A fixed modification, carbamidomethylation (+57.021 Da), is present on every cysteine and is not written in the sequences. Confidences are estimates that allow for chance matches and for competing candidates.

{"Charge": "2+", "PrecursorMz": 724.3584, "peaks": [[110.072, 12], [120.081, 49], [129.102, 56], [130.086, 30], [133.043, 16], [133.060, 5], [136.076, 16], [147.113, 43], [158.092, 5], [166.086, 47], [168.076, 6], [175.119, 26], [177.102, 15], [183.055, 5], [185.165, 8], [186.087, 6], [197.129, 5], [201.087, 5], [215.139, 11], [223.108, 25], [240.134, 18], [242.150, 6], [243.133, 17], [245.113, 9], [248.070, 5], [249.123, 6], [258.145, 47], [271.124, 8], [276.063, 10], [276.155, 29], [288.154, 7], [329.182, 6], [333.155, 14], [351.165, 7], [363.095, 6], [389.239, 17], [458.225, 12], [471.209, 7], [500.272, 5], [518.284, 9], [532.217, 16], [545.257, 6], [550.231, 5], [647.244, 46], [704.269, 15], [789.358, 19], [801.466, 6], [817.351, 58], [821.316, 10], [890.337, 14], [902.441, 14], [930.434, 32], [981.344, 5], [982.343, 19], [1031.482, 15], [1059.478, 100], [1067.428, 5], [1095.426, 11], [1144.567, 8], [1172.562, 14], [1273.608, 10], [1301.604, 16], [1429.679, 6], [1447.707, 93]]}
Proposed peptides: {"MREDN[Deamidated]GIIEIEK": "99%"}
Mods: deamidation on N5
Precursor error: -0.1 ppm
Precursor neutral mass: 1446.702 Da
Residues the ladder does not order: M1-D4
Annotated peaks:
y1-H2O	129.10
y1-NH3	130.09
y1	147.11
internal IE-CO	215.14
internal IE	243.13
y2-H2O	258.15
b2-NH3	271.12
y2	276.16
y3	389.24
y4-H2O	500.27
y4	518.28
b4	532.22
b5	647.24
b6	704.27
a7	789.36
y7	801.47
b7	817.35
a8	902.44
b8	930.43
a9	1031.48
b9	1059.48
a10	1144.57
b10	1172.56
a11	1273.61
b11	1301.60
prec	1447.71

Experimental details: The study's record names Spodoptera frugiperda and Trichoplusia ni. Recorded for this sample: strain: Sf21; material: cells; extract: tryptic peptides, high pH reversed-phase prefractionated; method: MaxQuant Andromeda peak list, HCD FTMS. The sample was digested using trypsin. These are deconvoluted peaks, so an ion of higher charge, the precursor included, can appear at its 1+ m/z.